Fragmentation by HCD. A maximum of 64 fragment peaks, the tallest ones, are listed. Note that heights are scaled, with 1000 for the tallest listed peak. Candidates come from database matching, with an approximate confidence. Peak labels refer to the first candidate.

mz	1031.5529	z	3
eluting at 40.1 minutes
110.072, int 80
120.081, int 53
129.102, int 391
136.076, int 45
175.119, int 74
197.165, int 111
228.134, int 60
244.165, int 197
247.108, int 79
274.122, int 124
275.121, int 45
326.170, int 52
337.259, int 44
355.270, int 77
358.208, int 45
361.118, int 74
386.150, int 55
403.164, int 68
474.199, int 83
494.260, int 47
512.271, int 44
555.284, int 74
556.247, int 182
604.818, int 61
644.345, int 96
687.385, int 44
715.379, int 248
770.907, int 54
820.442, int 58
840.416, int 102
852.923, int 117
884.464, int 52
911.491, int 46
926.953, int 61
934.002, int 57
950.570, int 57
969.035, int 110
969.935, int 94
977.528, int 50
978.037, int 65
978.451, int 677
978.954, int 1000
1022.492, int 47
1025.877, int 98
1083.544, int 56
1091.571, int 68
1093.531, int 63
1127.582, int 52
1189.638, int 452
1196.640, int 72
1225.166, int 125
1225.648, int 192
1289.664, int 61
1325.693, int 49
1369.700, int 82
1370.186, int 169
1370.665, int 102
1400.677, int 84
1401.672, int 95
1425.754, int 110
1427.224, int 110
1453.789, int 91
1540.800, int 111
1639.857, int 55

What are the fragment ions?
y_2 +PK 244.165 | y_3 +N 358.208 | y_8 840.416 | y_10 +SR 1083.544 | y_11 +I 1196.640 | y_15 1540.800 | y_15 2+ 770.907 | y_17 2+ +QV 884.464 | y_18 2+ +V 934.002 | y_21 2+ +ESV 1091.571 | y_23 2+ +PV 1189.638 | y_24 2+ +A 1225.166 | y_25 2+ +E 1289.664 | y_26 2+ +C[Carbamidomethyl] 1369.700 | b_3 +KIL 355.270 | b_5 +C[Carbamidomethyl]E 644.345 | b_6 +A 715.379 | b_8 +PV 911.491 | b_10 +ES 1127.582 | b_12 +VV 1325.693 | b_13 +Q 1453.789 | b_15 +VS 1639.857 | b_15 2+ 820.442 | y_1-H2O 129.102 | b_3-H2O 337.259 | b_9-NH3 2+ 512.271 | b_10-H2O 2+ 555.284 | b_11-H2O 2+ 604.818 | a_6 687.385 | prec-NH3 3+ 1025.877 | internal PVE 326.170 | internal C[Carbamidomethyl]EA 361.118 | internal LC[Carbamidomethyl]E 403.164 | internal LC[Carbamidomethyl]EA 474.199

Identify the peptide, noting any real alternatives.
1) KILC[Carbamidomethyl]EAPVESVVQVSGTVISRPAGQENPK | 0.99

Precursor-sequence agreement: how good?
Theory gives m/z 1031.5518; the error is then +1.1 ppm.

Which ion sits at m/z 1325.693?
The m/z 1325.693 peak is b_12, meaning the first 12 residues (KILCEAPVESVV), charge 1+.

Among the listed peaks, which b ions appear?
b3, b5, b6, b8, b10, b12, b13 and b15.